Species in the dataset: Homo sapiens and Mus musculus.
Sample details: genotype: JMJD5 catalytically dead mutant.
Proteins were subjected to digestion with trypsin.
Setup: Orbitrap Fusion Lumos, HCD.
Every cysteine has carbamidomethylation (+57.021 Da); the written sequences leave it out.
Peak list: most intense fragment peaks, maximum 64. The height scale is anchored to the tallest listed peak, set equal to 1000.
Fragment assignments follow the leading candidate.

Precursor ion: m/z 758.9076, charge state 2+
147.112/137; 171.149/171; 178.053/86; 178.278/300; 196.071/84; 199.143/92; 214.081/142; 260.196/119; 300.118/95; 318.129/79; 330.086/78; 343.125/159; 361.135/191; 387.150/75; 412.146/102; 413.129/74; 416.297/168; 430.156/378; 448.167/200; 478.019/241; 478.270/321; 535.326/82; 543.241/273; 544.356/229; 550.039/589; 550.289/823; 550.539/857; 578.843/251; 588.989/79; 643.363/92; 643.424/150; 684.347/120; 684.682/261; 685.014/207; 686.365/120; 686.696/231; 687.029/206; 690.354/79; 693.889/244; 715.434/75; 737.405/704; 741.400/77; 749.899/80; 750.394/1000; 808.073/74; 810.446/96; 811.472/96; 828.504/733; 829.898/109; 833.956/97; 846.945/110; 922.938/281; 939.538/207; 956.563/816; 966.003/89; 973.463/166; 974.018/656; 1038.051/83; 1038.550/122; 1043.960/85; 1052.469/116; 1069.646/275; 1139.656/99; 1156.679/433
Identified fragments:
- y1, 147.112
- b2-18, 214.081
- y2, 260.196
- int TES-18, 300.118
- int TES, 318.129
- b3-18, 343.125
- b3, 361.135
- y3, 416.297
- b4-18, 430.156
- b4, 448.167
- y9(2+), 535.326
- b5-18, 543.241
- y4, 544.356
- y10(2+), 578.843
- y11(2+), 643.363
- y5, 643.424
- y12(2+), 693.889
- p-18(2+), 749.899
- p-17(2+), 750.394
- y7-17, 811.472
- y7, 828.504
- y8-17, 939.538
- y8, 956.563
- b9, 973.463
- y9, 1069.646
- y10-17, 1139.656
- y10, 1156.679
Hits:
- (+43.01)-STESLQANVQRLK (confidence 0.90)
PTMs: carbamylation on the N-terminus; Monoisotopic mass: 1515.8005 Da; Intensity explained: 46%; Cleavages seen: 11 of 12; Order not fixed by the main ion series: A7-N8